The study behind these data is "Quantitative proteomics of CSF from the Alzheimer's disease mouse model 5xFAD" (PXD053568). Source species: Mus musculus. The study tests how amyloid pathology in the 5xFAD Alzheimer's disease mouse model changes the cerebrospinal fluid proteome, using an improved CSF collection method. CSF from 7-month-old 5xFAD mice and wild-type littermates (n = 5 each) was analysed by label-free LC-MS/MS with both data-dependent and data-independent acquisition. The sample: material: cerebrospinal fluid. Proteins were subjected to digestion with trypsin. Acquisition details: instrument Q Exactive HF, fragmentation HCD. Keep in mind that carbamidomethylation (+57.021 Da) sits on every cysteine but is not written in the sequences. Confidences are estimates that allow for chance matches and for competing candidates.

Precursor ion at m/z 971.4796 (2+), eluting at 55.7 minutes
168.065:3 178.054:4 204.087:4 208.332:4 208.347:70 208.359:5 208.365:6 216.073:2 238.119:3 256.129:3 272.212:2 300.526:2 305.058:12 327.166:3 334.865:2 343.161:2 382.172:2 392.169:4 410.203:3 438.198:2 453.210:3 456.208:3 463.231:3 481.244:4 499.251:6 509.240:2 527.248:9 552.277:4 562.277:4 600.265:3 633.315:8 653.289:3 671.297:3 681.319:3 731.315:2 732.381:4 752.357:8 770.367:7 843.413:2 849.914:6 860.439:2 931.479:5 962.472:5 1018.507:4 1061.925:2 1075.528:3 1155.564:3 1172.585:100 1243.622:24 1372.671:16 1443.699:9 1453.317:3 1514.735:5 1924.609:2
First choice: VGSPSAAEAPGSAQVAGLCGR
Probability correct: 0.99
Modified residues: only the fixed ones | Error: +3.7 ppm | Explained intensity: 64% | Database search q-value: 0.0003 | Protein: Amyloid beta precursor like protein 1 (Aplp1, Q03157) | Residues: 42-62 | Species: Mus musculus | Measured neutral mass: 1940.945 Da | Peptide ends: one end was not made by the enzyme
Peak annotations:
int(PSA-H2O)	238.12
int(PSA)	256.13
int(PSAA)	327.17
int(SPSA)	343.16
y3	392.17
b5-H2O	410.20
int(PSAAE)	456.21
b6-H2O	481.24
b6	499.25
int(PSAAEA)	527.25
b7-H2O	552.28
y5	562.28
y6	633.32
b8-H2O	681.32
y7	732.38
b9-H2O	752.36
b9	770.37
y8-NH3	843.41
y18^2+	849.91
y8	860.44
y9	931.48
precursor-H2O^2+	962.47
y10	1018.51
y11	1075.53
y12-NH3	1155.56
y12	1172.59
y13	1243.62
y14	1372.67
y15	1443.70
y16	1514.74